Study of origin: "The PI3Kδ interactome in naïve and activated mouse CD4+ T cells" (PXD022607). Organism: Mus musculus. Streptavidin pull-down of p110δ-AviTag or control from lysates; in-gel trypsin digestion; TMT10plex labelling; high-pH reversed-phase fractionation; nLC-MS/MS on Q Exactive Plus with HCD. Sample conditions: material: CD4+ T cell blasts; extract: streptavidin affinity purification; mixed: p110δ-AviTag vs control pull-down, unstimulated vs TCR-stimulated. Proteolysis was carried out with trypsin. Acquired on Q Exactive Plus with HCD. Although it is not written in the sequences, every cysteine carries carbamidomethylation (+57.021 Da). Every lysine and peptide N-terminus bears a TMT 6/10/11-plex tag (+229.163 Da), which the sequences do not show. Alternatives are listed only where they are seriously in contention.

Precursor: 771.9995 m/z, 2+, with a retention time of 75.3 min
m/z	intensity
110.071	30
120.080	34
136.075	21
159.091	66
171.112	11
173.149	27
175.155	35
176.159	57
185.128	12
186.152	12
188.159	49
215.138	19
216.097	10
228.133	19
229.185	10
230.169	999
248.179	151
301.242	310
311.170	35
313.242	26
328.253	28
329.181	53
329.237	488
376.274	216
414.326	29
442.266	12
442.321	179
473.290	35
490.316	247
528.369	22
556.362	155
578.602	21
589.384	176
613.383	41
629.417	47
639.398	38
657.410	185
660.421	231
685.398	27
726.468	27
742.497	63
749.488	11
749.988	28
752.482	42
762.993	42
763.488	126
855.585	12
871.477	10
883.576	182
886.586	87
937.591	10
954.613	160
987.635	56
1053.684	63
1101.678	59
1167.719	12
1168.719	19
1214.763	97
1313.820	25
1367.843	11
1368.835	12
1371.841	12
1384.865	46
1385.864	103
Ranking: {"VLNTLLAVNK": "99%"}
Chemical formula: C65[13C]8H129N15[15N]2O18 | Mass error: -4.3 ppm | Share of listed intensity explained: 82% | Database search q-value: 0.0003 | Protein: Rho guanine nucleotide exchange factor 6 (Arhgef6, Q8K4I3) | Position in protein: 99-108 | Protein's organism: Mus musculus | Neutral mass: 1541.984 Da
Assigned peaks: y1 376.27, y2 490.32, y3 589.38, y4 660.42, y6 886.59, y7 987.64, y8 1101.68, y9 1214.76, b1 329.24, b2 442.32, b3 556.36, b4 657.41, b6 883.58, b7 954.61, b8 1053.68, b9 1167.72, y2-NH3 473.29, b4-H2O 639.40, b5-H2O 752.48, b7-NH3 937.59, a1 301.24, a2 414.33, a3 528.37, a4 629.42, a6 855.59, parent-H2O^2 762.99, parent-NH3^2 763.49, internal-AV 171.11, internal-LA 185.13, internal-TL 215.14, internal-NT 216.10, internal-LN 228.13, internal-LNT-H2O 311.17, internal-LNT 329.18, internal-LNTL 442.27, tag ion 230.17